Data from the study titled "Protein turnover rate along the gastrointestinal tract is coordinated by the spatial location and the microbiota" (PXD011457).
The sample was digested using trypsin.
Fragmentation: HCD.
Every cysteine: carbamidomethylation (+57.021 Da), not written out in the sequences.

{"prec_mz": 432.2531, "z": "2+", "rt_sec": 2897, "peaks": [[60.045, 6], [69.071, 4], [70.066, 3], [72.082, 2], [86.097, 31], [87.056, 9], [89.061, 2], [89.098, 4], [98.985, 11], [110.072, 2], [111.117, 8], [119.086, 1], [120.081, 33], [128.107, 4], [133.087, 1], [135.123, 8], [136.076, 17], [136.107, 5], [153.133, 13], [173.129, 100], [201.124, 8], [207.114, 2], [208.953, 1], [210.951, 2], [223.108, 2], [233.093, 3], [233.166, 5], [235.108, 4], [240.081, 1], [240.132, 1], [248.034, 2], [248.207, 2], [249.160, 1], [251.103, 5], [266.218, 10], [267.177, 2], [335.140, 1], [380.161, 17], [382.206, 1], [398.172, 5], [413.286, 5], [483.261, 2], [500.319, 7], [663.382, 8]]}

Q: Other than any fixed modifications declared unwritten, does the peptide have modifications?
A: Yes. Mods: a heavy SILAC label on K7.

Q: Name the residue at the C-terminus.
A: Lysine (K)

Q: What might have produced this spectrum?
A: SLYSFIK[+6.0201], probability 99%

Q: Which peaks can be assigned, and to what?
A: y1 at 153.13; y2 at 266.22; y3 at 413.29; y4 at 500.32; y5 at 663.38; b2 at 201.12; y1-H2O at 135.12; y1-NH3 at 136.11; y2-H2O at 248.21; a1 at 60.05; a2 at 173.13; SF-CO internal at 207.11; YS-CO internal at 223.11; YS-H2O internal at 233.09; SF internal at 235.11; YS internal at 251.10; YSF-H2O internal at 380.16; YSF internal at 398.17; immonium L/I at 86.10; immonium F at 120.08; immonium Y at 136.08

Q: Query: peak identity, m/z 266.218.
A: The annotation at m/z 266.218 is y2, which stands for the last 2 residues (IK), charge 1+.

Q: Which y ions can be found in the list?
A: y1, y2, y3, y4 and y5.